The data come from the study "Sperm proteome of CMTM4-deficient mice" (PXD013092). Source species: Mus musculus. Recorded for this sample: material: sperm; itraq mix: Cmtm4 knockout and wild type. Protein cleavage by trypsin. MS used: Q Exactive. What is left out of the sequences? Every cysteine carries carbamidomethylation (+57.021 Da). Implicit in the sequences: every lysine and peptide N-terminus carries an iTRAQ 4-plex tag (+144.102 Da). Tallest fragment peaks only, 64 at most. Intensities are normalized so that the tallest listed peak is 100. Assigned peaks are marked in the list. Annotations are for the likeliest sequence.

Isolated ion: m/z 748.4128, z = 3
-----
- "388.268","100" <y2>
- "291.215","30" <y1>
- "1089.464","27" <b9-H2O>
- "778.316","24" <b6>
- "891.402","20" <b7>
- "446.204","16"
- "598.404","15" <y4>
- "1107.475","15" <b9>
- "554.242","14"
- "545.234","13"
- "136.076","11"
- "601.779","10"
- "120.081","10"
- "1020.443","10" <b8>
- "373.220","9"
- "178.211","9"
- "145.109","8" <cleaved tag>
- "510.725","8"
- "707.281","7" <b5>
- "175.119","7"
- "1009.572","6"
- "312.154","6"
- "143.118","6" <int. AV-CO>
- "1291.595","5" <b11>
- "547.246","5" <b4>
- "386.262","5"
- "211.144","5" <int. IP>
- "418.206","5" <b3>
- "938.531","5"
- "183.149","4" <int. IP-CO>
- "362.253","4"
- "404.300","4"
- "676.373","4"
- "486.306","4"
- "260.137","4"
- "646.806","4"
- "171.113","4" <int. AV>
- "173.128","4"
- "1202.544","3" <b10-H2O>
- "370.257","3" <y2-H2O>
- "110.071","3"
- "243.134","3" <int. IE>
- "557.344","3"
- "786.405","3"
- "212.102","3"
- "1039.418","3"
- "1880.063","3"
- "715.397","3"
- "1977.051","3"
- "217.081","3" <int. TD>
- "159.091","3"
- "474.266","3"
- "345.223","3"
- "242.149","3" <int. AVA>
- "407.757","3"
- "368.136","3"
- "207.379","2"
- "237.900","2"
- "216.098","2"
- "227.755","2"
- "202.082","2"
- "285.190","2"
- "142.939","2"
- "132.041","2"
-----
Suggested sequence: GTDECAIESIAVAAIPIPK (very strong, 99%)
Modified residues: only the fixed ones
Elemental formula: C93[13C]6H167N23[15N]2O31S
Monoisotopic mass: 2242.2123 Da
Matched intensity: 59%
Backbone bonds with an ion: 11 of 18
From protein: Dipeptidyl peptidase 1 (Ctsc, P97821)
Protein positions: 443-461
Species: Mus musculus
Precursor neutral mass: 2242.217 Da